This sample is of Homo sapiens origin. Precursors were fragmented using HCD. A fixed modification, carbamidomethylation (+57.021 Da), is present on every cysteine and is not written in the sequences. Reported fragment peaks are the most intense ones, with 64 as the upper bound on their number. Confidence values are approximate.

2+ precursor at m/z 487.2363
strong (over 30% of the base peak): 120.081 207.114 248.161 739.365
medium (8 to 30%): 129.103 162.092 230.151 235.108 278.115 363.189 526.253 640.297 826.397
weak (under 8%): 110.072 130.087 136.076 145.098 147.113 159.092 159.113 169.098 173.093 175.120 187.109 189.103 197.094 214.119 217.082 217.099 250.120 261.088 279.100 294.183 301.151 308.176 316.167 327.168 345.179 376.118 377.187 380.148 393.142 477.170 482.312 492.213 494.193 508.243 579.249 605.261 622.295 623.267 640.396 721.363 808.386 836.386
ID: FSVNYDTK
Estimated probability: 99%
Could also be: n/a
Mods: none
Chemical formula: C44H64N10O15
Bond coverage: 7 of 7
Protein match: Lysosome-associated membrane glycoprotein 1 (LAMP1, P11279)
Location: 50-57
Taxon: Homo sapiens
Order not shown by the fragments: none
Fragment matches:
ion	m/z
immonium F	120.08
y1-H2O+	129.10
y1-NH3+	130.09
immonium Y	136.08
y1+	147.11
internal SV-CO	159.11
internal SV-H2O	169.10
internal SV	187.11
a2+	207.11
internal VN	214.12
internal DT	217.08
b2-H2O+	217.10
y2-H2O+	230.15
b2+	235.11
y2+	248.16
internal NY-CO	250.12
internal NY	278.12
internal YD	279.10
internal SVN	301.15
b3-H2O+	316.17
y3-H2O+	345.18
y3+	363.19
internal YDT	380.15
internal NYD	393.14
internal VNYD	492.21
internal NYDT	494.19
y4-H2O+	508.24
y4+	526.25
y5-NH3+	623.27
y5+	640.30
y6+	739.37
y7-H2O+	808.39
y7+	826.40